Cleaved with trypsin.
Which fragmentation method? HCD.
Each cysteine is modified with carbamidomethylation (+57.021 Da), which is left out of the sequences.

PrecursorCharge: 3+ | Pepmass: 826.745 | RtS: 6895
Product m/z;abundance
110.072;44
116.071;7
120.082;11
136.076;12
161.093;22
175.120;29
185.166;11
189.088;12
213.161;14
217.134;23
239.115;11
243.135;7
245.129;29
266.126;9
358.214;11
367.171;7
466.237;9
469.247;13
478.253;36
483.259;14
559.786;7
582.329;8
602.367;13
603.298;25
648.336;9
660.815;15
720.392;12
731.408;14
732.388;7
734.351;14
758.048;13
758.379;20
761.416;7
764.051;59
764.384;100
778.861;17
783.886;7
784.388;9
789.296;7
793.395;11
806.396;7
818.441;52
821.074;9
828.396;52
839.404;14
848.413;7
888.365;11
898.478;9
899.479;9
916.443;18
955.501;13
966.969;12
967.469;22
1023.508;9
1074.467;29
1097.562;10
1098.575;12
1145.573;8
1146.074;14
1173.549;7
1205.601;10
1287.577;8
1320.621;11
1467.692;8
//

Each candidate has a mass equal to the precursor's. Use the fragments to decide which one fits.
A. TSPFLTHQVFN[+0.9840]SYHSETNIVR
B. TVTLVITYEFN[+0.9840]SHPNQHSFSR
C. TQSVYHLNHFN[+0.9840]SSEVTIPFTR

Answer: A

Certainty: secure
Identified fragments:
y19³⁺ M+1 764.384
y19³⁺ 764.051
y7 818.441
Imm-H 110.072
y8²⁺ 478.253
y1 175.120
internal PF 245.129
y10²⁺ 603.298
internal PF-CO 217.134
a2 161.093
y16²⁺ M+1 967.469
y15²⁺ 916.443
y11²⁺ 660.815
internal IV 213.161
y14-NH3²⁺ 839.404
y12²⁺ 734.351
y19²⁺ M+1 1146.074
y6 731.408
y5 602.367
y8 955.501
y8-H2O²⁺ 469.247
y16²⁺ 966.969
b2 189.088
Imm-Y 136.076
internal PFL 358.214
Imm-F 120.082
internal IV-CO 185.166
internal TH 239.115
y11 1320.621
y10 1205.601
prec-NH3³⁺ 821.074
y17²⁺ 1023.508
y13²⁺ M+1 784.388
internal HQ 266.126
y12 1467.692
y19²⁺ 1145.573
internal THQ 367.171
y9²⁺ 559.786
y13²⁺ 783.886